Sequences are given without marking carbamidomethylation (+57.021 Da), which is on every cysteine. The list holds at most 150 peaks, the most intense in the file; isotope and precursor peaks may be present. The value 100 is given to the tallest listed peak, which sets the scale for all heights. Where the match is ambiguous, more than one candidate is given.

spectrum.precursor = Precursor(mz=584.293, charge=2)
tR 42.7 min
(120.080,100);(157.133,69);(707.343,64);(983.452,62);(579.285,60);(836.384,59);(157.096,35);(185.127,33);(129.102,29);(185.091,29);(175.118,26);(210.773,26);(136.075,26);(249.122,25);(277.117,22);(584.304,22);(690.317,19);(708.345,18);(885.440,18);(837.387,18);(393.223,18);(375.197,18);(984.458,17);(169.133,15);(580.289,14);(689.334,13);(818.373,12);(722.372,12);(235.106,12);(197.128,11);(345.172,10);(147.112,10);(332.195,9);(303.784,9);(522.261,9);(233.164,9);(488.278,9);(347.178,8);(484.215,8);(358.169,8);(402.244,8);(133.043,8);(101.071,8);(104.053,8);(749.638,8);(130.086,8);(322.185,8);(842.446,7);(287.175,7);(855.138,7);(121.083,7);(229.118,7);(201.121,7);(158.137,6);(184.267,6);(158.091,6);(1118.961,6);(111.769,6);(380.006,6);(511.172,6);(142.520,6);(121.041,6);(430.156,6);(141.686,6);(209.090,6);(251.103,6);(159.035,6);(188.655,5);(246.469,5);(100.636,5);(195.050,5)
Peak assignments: 101.071 [Imm-Q]; 120.080 [Imm-F]; 121.083 [Imm-F 13C]; 157.133 [a2]; 158.091 [y1-NH3]; 158.137 [a2 13C]; 175.118 [y1]; 185.127 [b2]; 249.122 [FE-CO internal]; 277.117 [FE internal]; 322.185 [y2]; 332.195 [b3]; 345.172 [y6-H2O++]; 393.223 [y3]; 522.261 [y4]; 579.285 [y5]; 580.289 [y5 13C]; 689.334 [y6-H2O]; 690.317 [y6-NH3]; 707.343 [y6]; 708.345 [y6 13C]; 818.373 [y7-H2O]; 836.384 [y7]; 837.387 [y7 13C]; 983.452 [y8]; 984.458 [y8 13C]
Top candidate: ALFEQGEAFR
Chance of being right: 0.99
Competing matches: none
Modified residues: none | Elemental formula: C53H78N14O16 | Theoretical neutral mass: 1166.5720 Da | Backbone bonds with an ion: 8 of 9 | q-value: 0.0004 | Neutral mass: 1166.571 Da | Order taken from the database: A1-L2

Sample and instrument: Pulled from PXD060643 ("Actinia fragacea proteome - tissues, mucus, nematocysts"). In terms of species, the sample is from Actinia fragacea. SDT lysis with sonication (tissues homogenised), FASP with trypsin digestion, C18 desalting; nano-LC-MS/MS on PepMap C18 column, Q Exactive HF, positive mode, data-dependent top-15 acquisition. Experimental condition: extract: SDT buffer protein extract, trypsin digest. The protease here was trypsin. How were the spectra acquired? On Q Exactive HF, using HCD.